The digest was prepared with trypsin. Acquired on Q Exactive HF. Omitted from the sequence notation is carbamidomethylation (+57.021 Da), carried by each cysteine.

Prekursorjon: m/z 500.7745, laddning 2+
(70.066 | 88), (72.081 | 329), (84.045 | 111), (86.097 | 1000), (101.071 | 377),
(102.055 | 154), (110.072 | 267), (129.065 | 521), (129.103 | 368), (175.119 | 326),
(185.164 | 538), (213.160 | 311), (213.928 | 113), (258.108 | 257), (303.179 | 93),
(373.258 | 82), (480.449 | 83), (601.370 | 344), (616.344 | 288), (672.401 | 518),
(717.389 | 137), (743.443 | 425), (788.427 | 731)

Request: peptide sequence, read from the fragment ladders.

For the precursor at m/z 500.7745 in charge state 2+, the neutral mass is 999.534 Da.

The y ladder begins at 19.018 (water plus a proton) and is read from the C-terminus:
y1 175.119: +156.101 = R
y3 373.258: +198.139 = possibly V + V
y5 601.370: +228.112 = a gap that could be D + L/I, or E + V, or M + P
y6 672.401: +71.031 = A
y7 743.443: +71.042 = A
Delta mass, final y ion to intact peptide (MH+): 257.10 = a gap that could be A + W, or C(+57.02) + P, or E + Q

We read the b series from the N-terminus, starting from a proton (1.007):
b 129.065: +128.058 = a gap that could be Q, or A + G
b 258.108: +129.043 = E

Sequence with mass gaps: <128.058>EAA<228.112><198.139>R.

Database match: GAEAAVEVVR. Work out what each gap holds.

Gap 128.058 -> GA (128.059)
Gap 228.112 -> VE (228.111)
Gap 198.139 -> VV (198.137)
The peptide's calculated mass is 999.535 Da.

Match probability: 99%
Assignments: {"175.12": "y1+", "373.26": "y3+", "601.37": "y5+", "672.40": "y6+", "743.44": "y7+", "129.07": "b2+", "258.11": "b3+", "101.07": "a2+", "72.08": "V immonium", "84.05": "E-H2O immonium", "102.06": "E immonium"}